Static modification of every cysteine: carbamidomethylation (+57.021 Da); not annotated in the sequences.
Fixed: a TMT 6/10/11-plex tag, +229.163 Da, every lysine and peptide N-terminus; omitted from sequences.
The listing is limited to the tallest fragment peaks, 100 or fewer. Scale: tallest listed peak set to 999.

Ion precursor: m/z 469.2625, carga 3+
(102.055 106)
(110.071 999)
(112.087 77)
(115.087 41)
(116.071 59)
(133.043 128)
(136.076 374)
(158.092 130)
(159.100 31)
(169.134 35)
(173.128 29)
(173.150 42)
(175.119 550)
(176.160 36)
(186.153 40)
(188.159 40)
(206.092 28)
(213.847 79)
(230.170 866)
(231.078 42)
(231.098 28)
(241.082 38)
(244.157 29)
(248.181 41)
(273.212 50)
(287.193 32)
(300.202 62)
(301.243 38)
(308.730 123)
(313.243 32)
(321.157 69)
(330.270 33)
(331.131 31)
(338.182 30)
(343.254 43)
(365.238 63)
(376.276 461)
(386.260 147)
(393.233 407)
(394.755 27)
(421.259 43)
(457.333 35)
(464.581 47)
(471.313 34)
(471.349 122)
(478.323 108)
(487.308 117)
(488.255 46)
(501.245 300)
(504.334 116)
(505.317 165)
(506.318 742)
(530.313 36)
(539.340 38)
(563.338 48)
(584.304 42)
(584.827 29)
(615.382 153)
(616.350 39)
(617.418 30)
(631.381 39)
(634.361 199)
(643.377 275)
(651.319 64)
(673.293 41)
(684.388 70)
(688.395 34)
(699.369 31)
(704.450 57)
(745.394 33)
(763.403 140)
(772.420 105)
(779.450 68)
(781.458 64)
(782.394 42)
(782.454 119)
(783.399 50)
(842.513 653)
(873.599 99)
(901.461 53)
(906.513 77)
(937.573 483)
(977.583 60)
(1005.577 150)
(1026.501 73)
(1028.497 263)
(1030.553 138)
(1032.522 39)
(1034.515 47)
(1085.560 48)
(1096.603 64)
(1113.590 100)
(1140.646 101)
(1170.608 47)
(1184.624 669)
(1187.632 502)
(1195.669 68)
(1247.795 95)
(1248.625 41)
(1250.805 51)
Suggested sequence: YLHEEEK
Est. probability: 0.99
Close rivals: n/a
Modifications: only the fixed ones
Calculated mass: 1404.7655 Da
Bond coverage: 6 of 6
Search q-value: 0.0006
Source protein: Sickle tail protein homolog (KIAA1217, Q5T5P2)
Location: 714-720
Taxon: Homo sapiens
Measured neutral mass: 1404.766 Da
Fragment annotation:
102.06  immonium E
110.07  immonium H
136.08  immonium Y
230.17  whole tag
244.16  y2-H2O^2
365.24  a1
376.28  y1
393.23  b1
478.32  a2
487.31  y2-H2O
505.32  y2
506.32  b2
615.38  a3
616.35  y3-H2O
634.36  y3
643.38  b3
745.39  y4-H2O
763.40  y4
772.42  b4
901.46  b5

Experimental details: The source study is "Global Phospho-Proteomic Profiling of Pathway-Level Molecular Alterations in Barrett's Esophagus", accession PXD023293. The biological source of the sample is Homo sapiens. Recorded for this sample: material: esophageal biopsy; multiplexed: Barrett's esophagus, paired adjacent normal and non-Barrett's control biopsies. The digestion used trypsin. The mass spectrometer used for acquisition was Q Exactive HF-X. The peak lists were processed by MaxQuant, which moves fragments of known charge to their 1+ m/z.